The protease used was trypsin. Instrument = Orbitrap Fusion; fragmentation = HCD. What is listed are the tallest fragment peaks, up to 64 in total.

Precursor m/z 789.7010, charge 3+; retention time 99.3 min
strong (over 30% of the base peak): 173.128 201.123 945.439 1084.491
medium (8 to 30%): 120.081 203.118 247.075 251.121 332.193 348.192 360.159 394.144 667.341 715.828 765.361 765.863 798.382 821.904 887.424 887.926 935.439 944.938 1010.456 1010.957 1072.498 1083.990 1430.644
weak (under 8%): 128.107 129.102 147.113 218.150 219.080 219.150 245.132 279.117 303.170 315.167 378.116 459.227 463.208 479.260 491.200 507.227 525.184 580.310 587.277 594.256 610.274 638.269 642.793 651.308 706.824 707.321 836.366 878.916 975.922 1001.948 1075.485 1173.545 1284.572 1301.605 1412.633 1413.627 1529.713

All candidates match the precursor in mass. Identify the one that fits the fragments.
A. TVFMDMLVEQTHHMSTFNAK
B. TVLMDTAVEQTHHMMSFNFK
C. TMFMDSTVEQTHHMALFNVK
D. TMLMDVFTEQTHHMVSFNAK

(A)
Matched b and y ions by option: 25 for A, 3 for B, 1 for C and 8 for D.

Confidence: secure, 99%
Fragment ions: F immonium = 120.081, y1-H2O+ = 129.102, y1+ = 147.113, a2+ = 173.128, b2+ = 201.123, y2+ = 218.150, internal MS = 219.080, internal ML = 245.132, internal MD = 247.075, internal FM-CO = 251.121, internal FM = 279.117, y3-NH3+ = 315.167, y3+ = 332.193, b3+ = 348.192, internal DML = 360.159, internal MDM = 378.116, internal FMD = 394.144, internal DMLV = 459.227, y4+ = 479.260, internal MDML = 491.200, internal FMDM = 525.184, y5+ = 580.310, y10++ = 587.277, b5+ = 594.256, y11-NH3++ = 642.793, y11++ = 651.308, y6+ = 667.341, y12-H2O++ = 706.824, y12-NH3++ = 707.321, y12++ = 715.828, y13++ = 765.361, y13++ iso1 = 765.863, y7+ = 798.382, y14++ = 821.904, y15-NH3++ = 878.916, y15++ = 887.424, y15++ iso1 = 887.926, y8+ = 935.439, y17-NH3++ = 1001.948, y17++ = 1010.456, y17++ iso1 = 1010.957, y9+ = 1072.498, b18++ = 1075.485, y18++ = 1083.990, y10+ = 1173.545, y11-NH3+ = 1284.572, y11+ = 1301.605, y12-H2O+ = 1412.633, y12-NH3+ = 1413.627, y12+ = 1430.644, y13+ = 1529.713